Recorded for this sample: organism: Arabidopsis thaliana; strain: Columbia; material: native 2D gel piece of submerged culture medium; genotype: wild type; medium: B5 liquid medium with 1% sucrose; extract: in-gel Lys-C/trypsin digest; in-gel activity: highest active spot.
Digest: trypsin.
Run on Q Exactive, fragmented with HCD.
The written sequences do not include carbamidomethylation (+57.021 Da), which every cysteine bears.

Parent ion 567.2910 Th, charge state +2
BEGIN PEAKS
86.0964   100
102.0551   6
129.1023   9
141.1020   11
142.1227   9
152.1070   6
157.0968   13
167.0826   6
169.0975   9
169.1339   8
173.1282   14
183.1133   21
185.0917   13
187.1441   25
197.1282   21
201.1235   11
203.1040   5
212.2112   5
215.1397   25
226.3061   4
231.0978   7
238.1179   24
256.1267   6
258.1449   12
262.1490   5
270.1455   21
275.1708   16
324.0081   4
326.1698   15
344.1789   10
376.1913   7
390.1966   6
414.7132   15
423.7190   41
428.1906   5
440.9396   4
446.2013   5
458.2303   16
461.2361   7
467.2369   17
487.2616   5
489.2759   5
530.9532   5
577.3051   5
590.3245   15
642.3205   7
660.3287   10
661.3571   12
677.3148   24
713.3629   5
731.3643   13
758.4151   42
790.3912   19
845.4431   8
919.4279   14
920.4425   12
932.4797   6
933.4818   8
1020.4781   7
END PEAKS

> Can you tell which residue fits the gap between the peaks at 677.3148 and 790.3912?
The peaks are 113.0764 apart, matching leucine or isoleucine (L/I) with residue mass 113.0841.

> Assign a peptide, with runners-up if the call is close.
LTELSEADQK
Est. probability: 90%
Competing matches: n/a

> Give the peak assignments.
| m/z | ion |
|---|---|
| 86.0964 | L/I immonium |
| 102.0551 | E immonium |
| 129.1023 | y1-H2O |
| 187.1441 | a2 |
| 197.1282 | b2-H2O |
| 215.1397 | b2 |
| 258.1449 | y2-NH3 |
| 275.1708 | y2 |
| 326.1698 | b3-H2O |
| 344.1789 | b3 |
| 390.1966 | y3 |
| 461.2361 | y4 |
| 677.3148 | y6 |
| 790.3912 | y7 |
| 919.4279 | y8 |
| 1020.4781 | y9 |